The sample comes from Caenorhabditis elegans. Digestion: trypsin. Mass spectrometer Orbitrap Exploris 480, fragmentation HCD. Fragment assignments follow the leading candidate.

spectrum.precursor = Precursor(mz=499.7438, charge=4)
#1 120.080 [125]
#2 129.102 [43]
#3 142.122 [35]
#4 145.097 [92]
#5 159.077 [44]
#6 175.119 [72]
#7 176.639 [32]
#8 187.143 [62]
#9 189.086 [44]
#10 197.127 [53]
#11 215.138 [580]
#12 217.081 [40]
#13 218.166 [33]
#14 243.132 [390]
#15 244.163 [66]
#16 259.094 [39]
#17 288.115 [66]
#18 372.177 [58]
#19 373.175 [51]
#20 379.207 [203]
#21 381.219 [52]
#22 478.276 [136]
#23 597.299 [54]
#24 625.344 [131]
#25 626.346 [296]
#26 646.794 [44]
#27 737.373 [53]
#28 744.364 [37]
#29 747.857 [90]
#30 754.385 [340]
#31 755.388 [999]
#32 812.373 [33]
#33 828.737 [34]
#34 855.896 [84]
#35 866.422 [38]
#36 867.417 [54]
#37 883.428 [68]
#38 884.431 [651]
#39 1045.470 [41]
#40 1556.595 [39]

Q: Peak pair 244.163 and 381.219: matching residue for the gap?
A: Measured gap 137.056 versus residue mass 137.059: a match to histidine (H).

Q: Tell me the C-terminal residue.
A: K (lysine).

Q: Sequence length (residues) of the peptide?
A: Its length is 17 residues.

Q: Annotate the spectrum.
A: imm. F at 120.080; y1-H2O at 129.102; a2 at 187.143; b2-H2O at 197.127; b2 at 215.138; y2 at 244.163; internal ASE at 288.115; internal LQH at 379.207; y3 at 381.219; y5 at 597.299; y10-H2O++ at 646.794; y6 at 744.364; y12++ at 747.857; y13++ at 812.373; y14++ at 855.896; y8 at 1045.470

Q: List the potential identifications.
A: LTASEALQHDWFSEHPK
Assignment confidence: 99%

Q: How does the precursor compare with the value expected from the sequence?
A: The expected m/z is 499.7444, making the error -1.3 ppm.

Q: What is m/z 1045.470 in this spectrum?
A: You are looking at y8 at m/z 1045.470, which corresponds to the last 8 residues (DWFSEHPK), charge 1+.

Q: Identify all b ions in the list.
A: b2.

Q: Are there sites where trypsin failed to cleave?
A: There are none.